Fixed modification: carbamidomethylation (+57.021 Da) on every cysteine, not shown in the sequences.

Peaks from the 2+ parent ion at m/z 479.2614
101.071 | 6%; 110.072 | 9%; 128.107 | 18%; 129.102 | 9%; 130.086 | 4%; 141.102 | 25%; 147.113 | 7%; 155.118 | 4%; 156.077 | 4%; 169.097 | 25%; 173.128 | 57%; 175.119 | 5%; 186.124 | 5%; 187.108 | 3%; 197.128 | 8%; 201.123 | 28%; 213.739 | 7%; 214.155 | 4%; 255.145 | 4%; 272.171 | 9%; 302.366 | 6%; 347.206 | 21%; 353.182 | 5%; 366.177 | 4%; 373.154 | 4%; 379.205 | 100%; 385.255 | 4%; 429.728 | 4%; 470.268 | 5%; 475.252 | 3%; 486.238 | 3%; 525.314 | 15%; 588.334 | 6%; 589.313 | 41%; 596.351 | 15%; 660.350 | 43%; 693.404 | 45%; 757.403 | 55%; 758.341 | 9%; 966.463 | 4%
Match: VTPAGM[Oxidation]IPR
Est. probability: 99%
Could also be: -
Mods: oxidation on M6; Chemical formula: C41H72N12O12S; Monoisotopic mass: 956.5113 Da; Matched intensity: 79%; Bond coverage: 7 of 8; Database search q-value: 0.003
Peak identities:
101.071 | 6% [?]; 110.072 | 9% [?]; 128.107 | 18% [?]; 129.102 | 9% [?]; 130.086 | 4% [?]; 141.102 | 25% [internal-PA-CO]; 147.113 | 7% [?]; 155.118 | 4% [?]; 156.077 | 4% [?]; 169.097 | 25% [internal-PA]; 173.128 | 57% [a2]; 175.119 | 5% [y1]; 186.124 | 5% [?]; 187.108 | 3% [?]; 197.128 | 8% [?]; 201.123 | 28% [b2]; 213.739 | 7% [?]; 214.155 | 4% [?]; 255.145 | 4% [y2-NH3]; 272.171 | 9% [y2]; 302.366 | 6% [?]; 347.206 | 21% [y7-CH4SO++]; 353.182 | 5% [?]; 366.177 | 4% [?]; 373.154 | 4% [internal-PAGM[Oxidation]]; 379.205 | 100% [y7++]; 385.255 | 4% [y3]; 429.728 | 4% [y8++]; 470.268 | 5% [?]; 475.252 | 3% [?]; 486.238 | 3% [internal-PAGM[Oxidation]I]; 525.314 | 15% [y5-CH4SO]; 588.334 | 6% [?]; 589.313 | 41% [y5]; 596.351 | 15% [y6-CH4SO]; 660.350 | 43% [y6]; 693.404 | 45% [y7-CH4SO]; 757.403 | 55% [y7]; 758.341 | 9% [?]; 966.463 | 4% [?]

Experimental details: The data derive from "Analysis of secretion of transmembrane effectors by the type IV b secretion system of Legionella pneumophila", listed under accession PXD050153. Biological source: Legionella pneumophila. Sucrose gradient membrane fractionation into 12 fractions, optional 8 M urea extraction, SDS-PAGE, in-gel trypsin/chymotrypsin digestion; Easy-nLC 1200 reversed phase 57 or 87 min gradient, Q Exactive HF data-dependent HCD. Proteins were subjected to digestion with trypsin. Method used for fragmentation: HCD.